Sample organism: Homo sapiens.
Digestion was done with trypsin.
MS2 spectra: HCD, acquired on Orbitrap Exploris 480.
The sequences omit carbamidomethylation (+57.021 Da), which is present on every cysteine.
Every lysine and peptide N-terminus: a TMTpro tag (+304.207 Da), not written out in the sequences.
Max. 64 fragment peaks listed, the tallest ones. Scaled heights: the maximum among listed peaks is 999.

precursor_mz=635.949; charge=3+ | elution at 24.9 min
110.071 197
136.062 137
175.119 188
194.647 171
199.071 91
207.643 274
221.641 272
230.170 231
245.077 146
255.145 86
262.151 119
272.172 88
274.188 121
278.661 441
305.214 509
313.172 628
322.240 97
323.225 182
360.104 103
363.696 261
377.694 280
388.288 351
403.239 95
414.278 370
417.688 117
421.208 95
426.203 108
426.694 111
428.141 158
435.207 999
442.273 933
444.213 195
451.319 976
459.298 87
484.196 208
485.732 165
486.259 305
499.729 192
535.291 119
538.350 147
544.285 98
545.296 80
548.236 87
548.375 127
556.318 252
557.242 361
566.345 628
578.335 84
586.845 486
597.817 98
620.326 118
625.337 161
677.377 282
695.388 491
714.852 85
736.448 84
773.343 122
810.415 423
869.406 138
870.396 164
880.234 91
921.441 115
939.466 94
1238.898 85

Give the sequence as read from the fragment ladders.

For precursor m/z 635.949 and charge 3+: neutral mass 1904.825 Da.

In the y series, reading runs from the C-terminus and begins at water plus a proton (19.018):
y1 451.319: +432.301 = K(+304.21)
y2 566.345: +115.026 = D
y3 695.388: +129.043 = E
y4 810.415: +115.027 = D
y5 939.466: +129.051 = E
The whole peptide (MH+) lies 966.37 above the last y ion, matching a stretch of undetermined residues

b fragments, read from the N-terminus, starting with one proton (1.007):
b1 442.273: +441.266 = H with the terminal +304.21
b2 556.318: +114.045 = N

The complement of y 939.466 lies 411.06 from b 556.318: a stretch of undetermined residues

The steps fix HN[411.06]EDEDK, where a mass stands for residues that they leave open.

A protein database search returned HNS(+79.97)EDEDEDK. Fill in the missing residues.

S(+79.97)ED weighs 411.068, for the gap of 411.06.
Total: 1904.829 Da calculated, 1904.825 Da from the precursor.

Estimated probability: 0.99
Assigned peaks:
110.071 → immonium H
221.641 → b1 2+
245.077 → internal-ED
278.661 → b2 2+
305.214 → cleaved tag
313.172 → b3-H3PO4 2+
360.104 → internal-DED
377.694 → b4-H3PO4 2+
414.278 → a1
435.207 → b5-H3PO4 2+
442.273 → b1
451.319 → y1
484.196 → b5 2+
499.729 → b6-H3PO4 2+
556.318 → b2
557.242 → b7-H3PO4 2+
566.345 → y2
625.337 → b3-H3PO4
677.377 → y3-H2O
695.388 → y3
810.415 → y4
869.406 → b5-H3PO4
921.441 → y5-H2O
939.466 → y5